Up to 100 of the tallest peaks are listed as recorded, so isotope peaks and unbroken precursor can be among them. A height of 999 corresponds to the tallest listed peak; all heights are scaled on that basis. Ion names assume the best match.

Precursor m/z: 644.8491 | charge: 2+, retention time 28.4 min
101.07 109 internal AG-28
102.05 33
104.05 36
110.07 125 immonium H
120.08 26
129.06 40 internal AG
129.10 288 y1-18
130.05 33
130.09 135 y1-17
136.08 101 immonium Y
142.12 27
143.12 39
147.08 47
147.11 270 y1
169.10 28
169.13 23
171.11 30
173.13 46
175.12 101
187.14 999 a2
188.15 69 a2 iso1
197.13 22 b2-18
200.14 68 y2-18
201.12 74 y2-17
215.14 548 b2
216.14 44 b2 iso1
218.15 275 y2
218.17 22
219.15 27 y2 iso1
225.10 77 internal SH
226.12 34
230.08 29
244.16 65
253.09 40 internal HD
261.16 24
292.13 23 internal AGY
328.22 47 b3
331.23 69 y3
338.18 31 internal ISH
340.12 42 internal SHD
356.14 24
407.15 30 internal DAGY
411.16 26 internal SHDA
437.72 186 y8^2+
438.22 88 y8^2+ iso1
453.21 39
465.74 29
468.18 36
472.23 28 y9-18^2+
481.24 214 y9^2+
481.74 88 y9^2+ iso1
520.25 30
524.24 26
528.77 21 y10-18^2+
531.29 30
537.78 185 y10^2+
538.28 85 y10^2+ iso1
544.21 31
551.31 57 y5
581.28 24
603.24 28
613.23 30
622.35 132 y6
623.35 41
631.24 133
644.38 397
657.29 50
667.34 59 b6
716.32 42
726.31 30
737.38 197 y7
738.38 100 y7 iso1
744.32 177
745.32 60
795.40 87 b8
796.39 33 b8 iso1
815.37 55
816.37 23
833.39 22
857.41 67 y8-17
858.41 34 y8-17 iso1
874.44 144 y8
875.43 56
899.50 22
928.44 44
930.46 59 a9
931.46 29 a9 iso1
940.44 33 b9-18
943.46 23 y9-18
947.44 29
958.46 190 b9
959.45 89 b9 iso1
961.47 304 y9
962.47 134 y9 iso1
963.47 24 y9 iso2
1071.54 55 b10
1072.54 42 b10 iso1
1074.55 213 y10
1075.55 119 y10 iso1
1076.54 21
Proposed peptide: TIISHDAGYIAK
Probability correct: 0.99
Formula: C58H93N15O18
Calculated mass: 1287.6823 Da
Cleavages seen: 10 of 11
Specificity: one end was not made by the enzyme

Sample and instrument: The digest was prepared with trypsin. What were the spectra measured on? Q Exactive HF-X.